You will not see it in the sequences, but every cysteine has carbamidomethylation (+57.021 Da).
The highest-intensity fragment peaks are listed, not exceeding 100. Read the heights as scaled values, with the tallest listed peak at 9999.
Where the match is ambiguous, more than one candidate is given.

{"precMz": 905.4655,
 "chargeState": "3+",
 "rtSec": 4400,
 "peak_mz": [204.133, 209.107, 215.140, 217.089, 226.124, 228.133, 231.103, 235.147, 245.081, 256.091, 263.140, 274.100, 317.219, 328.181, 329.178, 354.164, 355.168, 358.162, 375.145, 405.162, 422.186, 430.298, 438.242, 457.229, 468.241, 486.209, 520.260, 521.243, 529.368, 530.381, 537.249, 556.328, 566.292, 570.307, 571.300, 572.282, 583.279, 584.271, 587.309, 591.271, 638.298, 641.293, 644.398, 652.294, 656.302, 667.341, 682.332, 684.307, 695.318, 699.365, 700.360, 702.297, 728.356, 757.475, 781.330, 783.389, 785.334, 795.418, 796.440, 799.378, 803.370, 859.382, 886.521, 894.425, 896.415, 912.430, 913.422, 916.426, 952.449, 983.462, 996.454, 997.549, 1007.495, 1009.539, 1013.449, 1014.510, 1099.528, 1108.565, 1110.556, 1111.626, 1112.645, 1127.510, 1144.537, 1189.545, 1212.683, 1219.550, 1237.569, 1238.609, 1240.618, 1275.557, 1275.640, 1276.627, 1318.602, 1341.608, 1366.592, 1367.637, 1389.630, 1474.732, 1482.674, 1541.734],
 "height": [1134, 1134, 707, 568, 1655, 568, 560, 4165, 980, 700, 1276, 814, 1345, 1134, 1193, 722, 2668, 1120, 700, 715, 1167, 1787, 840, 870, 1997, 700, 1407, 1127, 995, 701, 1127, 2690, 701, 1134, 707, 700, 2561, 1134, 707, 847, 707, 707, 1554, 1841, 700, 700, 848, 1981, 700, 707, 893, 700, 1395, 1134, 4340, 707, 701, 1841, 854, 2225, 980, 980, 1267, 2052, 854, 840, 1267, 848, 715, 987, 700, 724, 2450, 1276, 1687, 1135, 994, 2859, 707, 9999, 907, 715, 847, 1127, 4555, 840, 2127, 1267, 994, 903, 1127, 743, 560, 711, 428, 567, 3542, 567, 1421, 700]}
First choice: YVWAAHAGGTFNNITPQEIDVLIGK
Reliability: very high, 99%
Also possible: none
Precursor mass error: -4.3 ppm
Intensity explained: 38%
Cleavages seen: 16 of 24
Precursor neutral mass: 2713.375 Da
Peak assignments: 204.133 y2, 235.147 a2, 263.140 b2, 317.219 y3, 358.162 int EID, 430.298 y4, 457.229 int EIDV, 468.241 int PQEI, 520.260 b4, 529.368 y5, 556.328 y10++, 572.282 b11-H2O++, 638.298 b12++, 644.398 y6, 695.318 b13++, 728.356 b6, 757.475 y7, 799.378 b7, 886.521 y8, 913.422 b9, 996.454 b10-H2O, 997.549 y9-NH3, 1111.626 y10, 1212.683 y11, 1275.640 b24-H2O++, 1389.630 b13

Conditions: The sample originates from Oncorhynchus mykiss. Recorded for this sample: material: posterior intestinal mucosa; treatment: mock exposure (sterile tryptic soya broth); time: 3 days post exposure; extract: FASP tryptic digest. Protease: trypsin. Instrument = TripleTOF 5600.